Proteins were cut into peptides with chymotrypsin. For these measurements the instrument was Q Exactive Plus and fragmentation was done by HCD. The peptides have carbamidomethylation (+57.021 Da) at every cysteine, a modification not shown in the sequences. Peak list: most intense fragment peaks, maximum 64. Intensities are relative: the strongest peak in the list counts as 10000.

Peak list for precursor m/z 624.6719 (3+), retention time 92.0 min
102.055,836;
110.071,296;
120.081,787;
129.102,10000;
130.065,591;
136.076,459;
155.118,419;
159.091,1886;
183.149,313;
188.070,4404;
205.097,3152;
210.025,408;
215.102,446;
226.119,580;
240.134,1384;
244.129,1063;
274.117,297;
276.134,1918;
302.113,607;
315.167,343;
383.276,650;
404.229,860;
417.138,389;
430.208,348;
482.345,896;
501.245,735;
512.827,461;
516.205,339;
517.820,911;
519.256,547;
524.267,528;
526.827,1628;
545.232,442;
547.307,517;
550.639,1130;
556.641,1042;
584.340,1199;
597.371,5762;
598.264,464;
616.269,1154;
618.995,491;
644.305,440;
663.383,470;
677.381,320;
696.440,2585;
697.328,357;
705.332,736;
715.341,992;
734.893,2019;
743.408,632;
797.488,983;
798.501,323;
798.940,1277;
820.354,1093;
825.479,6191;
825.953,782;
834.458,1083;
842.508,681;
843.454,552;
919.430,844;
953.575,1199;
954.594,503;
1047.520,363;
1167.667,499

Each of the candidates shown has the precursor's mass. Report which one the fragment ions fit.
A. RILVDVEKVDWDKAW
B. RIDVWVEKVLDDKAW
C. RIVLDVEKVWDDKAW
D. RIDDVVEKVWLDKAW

Option: A; peptide: RILVDVEKVDWDKAW. b and y ions matched in the spectrum: 22 for A, 8 for B, 18 for C and 8 for D.

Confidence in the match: firm
Marked peaks:
ion	m/z
y1	205.097
y2	276.134
y3	404.229
y4	519.256
y5	705.332
y6	820.354
y7	919.430
y8	1047.520
y8++	524.267
b3	383.276
b4	482.345
b5	597.371
b6	696.440
b7	825.479
b8	953.575
b9++	526.827
b10	1167.667
b10++	584.340
b11++	677.381
b12++	734.893
b13++	798.940
b14++	834.458
y4-H2O	501.245
b9-H2O++	517.820
b14-NH3++	825.953
a7	797.488
precursor-NH3+++	618.995
internal VD	215.102
internal DK	244.129
internal DW-CO	274.117
internal DW	302.113
internal DKA	315.167
internal DWD	417.138
internal WDK	430.208
internal VDWD	516.205
internal DWDK	545.232
immonium E	102.055
immonium W	159.091